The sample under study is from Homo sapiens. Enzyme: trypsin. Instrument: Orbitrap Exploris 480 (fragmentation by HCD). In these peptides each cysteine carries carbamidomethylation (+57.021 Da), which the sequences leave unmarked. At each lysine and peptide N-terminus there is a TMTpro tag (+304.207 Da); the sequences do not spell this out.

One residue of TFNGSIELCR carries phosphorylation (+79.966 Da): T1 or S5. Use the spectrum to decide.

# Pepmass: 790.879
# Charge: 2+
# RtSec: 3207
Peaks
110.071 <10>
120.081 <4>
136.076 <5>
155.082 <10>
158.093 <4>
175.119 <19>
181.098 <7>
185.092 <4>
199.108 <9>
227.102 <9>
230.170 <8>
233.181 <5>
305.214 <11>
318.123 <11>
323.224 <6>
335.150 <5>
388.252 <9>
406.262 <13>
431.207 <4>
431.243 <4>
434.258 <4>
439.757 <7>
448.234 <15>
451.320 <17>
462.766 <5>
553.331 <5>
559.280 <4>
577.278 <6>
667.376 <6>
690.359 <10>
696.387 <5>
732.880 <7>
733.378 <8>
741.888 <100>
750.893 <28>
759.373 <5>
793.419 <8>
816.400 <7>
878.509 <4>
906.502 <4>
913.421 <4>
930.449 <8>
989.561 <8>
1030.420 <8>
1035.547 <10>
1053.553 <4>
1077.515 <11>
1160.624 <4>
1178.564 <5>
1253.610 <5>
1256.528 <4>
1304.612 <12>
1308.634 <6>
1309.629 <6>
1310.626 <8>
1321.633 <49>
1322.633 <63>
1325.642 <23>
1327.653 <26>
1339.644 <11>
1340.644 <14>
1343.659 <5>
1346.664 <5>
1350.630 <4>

The assignment to S5 agrees with b1 at 406.262, b2 at 553.331 and b3 at 667.376, while the assignment to T1 does not. The site of modification is S5; the peptide is TFNGS(+79.97)IELCR.

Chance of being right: 0.99
Identified fragments: {"175.119": "y1", "335.150": "y2", "448.234": "y3", "577.278": "y4", "690.359": "y5", "406.262": "b1", "553.331": "b2", "667.376": "b3", "158.093": "y1-NH3", "318.123": "y2-NH3", "431.207": "y3-NH3", "816.400": "y7-H3PO4", "930.449": "y8-H3PO4", "1077.515": "y9-H3PO4", "793.419": "b5-H3PO4", "906.502": "b6-H3PO4", "1035.547": "b7-H3PO4", "741.888": "p-H3PO4²⁺", "120.081": "imm(F)", "305.214": "tag ion"}